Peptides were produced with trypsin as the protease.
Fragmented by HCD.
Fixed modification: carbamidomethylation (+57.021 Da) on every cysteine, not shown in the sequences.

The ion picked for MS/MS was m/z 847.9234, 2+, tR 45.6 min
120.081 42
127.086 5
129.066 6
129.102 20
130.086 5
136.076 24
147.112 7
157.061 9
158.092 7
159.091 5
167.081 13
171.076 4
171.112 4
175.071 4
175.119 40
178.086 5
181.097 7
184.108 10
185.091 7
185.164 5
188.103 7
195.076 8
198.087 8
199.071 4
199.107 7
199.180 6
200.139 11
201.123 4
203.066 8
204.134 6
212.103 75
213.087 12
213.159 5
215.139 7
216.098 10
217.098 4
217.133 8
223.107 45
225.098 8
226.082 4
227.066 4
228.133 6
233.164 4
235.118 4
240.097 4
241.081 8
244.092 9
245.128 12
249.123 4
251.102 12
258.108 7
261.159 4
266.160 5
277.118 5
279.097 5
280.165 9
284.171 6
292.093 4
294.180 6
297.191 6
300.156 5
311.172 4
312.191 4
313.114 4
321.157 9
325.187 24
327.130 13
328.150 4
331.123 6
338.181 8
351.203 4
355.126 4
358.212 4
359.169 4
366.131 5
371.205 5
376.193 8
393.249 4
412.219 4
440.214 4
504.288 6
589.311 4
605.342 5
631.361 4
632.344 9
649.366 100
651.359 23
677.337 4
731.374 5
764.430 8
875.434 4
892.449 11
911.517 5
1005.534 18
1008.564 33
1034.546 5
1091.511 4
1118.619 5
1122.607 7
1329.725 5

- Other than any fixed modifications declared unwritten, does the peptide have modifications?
  Nope.

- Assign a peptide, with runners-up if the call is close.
  SYDPNIIQDPTIYR, probability 99%

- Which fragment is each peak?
  * 175.119 = y1
* 338.181 = y2
* 649.366 = y5
* 892.449 = y7
* 1005.534 = y8
* 1118.619 = y9
* 1329.725 = y11
* 251.102 = b2
* 366.131 = b3
* 158.092 = y1-17
* 321.157 = y2-17
* 631.361 = y5-18
* 632.344 = y5-17
* 223.107 = a2
* 294.180 = int. PTI-18
* 312.191 = int. PTI
* 325.187 = int. PNI
* 327.130 = int. DPN
* 440.214 = int. DPNI
* 136.076 = immonium Y

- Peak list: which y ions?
  y1, y2, y5, y7, y8, y9 and y11.

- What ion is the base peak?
  You are looking at y5 at m/z 649.366, which corresponds to the last 5 residues (PTIYR), charge 1+.

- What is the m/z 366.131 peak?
  Ion: b3. m/z: 366.131. Corresponds to the first 3 residues (SYD), charge 1+.